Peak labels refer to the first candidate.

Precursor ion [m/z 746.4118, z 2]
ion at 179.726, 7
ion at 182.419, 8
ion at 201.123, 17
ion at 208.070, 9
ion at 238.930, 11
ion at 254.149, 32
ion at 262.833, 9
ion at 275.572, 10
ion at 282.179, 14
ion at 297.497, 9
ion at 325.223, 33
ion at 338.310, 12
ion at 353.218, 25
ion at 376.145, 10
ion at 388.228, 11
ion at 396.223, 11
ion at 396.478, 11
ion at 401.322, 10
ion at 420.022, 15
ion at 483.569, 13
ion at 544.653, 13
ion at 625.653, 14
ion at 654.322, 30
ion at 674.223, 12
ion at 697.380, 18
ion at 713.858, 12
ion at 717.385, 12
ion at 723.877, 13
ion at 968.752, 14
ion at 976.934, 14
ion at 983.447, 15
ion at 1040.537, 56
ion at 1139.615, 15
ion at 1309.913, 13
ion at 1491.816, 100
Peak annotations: 654.32 = y6, 1040.54 = y10, 1139.62 = y11, 254.15 = b3, 353.22 = b4, 325.22 = a4, 1491.82 = parent
Candidate peptides: {"VPGVVSTVVPDSAHK": "85%"}
Modified residues: none
Molecular formula: C66H110N18O21
Theoretical neutral mass: 1490.8093 Da
Mass error: -0.2 ppm
Cleavages seen: 4 of 14
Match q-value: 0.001
Source protein: Splicing factor U2AF 65 kDa subunit (U2af2, P26369)
Protein positions: 246-260
Species: Mus musculus
Neutral mass: 1490.809 Da

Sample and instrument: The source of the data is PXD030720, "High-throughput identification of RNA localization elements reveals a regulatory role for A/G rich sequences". Species of origin: Mus musculus. Experimental condition: material: RNA pull-down eluate from differentiated neuronal cell lysate; extract: desthiobiotinylated RNA affinity purification. The peptides result from digestion with trypsin. Spectrometer: Q Exactive HF. Multiply charged fragments may be listed at their singly charged m/z, since the data were charge-deconvoluted.